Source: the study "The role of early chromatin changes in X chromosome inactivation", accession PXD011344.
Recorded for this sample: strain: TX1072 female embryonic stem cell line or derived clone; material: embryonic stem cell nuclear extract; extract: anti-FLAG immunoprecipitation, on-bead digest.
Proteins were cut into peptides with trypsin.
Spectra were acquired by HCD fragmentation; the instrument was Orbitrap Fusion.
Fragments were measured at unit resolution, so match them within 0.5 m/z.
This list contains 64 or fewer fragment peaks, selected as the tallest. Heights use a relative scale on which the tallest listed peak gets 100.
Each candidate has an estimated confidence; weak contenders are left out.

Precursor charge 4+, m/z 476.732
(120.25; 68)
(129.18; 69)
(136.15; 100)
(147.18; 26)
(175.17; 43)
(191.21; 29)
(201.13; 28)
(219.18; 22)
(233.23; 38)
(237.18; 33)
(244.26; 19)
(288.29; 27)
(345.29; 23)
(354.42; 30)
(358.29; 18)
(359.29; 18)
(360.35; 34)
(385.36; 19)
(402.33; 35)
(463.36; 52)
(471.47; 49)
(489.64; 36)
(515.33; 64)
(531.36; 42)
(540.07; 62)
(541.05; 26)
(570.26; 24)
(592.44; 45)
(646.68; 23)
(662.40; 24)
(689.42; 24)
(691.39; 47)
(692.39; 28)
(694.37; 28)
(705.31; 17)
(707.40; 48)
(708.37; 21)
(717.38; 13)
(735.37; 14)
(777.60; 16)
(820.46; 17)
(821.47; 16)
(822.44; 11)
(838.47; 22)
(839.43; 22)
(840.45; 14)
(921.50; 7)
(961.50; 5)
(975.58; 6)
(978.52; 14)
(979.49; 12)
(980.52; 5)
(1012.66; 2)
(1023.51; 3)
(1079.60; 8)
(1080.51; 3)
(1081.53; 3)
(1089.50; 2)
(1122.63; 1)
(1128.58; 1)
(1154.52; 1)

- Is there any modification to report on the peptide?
  The answer is yes: oxidation on M6.

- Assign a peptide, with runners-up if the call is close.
  KGTDIM[+15.9949]YTGTLDCWRK
Estimated confidence: 99%

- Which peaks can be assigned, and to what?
  129.18 is y1-H2O, 136.15 is Imm-Y, 147.18 is y1, 354.42 is y5^2, 385.36 is b4-NH3, 402.33 is b4, 471.47 is y3-H2O, 489.64 is y8^2, 515.33 is b5, 540.07 is y13^3 or y9^2, 592.44 is y4, 662.40 is b6, 689.42 is y5-H2O, 707.40 is y5, 820.46 is y6, 921.50 is y7, 961.50 is y8-NH3, 978.52 is y8, 1079.60 is y9, 1080.51 is y9 M+1

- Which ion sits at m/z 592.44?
  m/z: 592.44 | Ion: y4 | Description: the last 4 residues (CWRK), charge 1+

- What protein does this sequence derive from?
  ADP/ATP translocase 2 (Slc25a5, P51881), residues 245 to 260.

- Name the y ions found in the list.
  y1, y4, y5, y6, y7, y8 and y9.

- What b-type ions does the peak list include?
  b4, b5 and b6.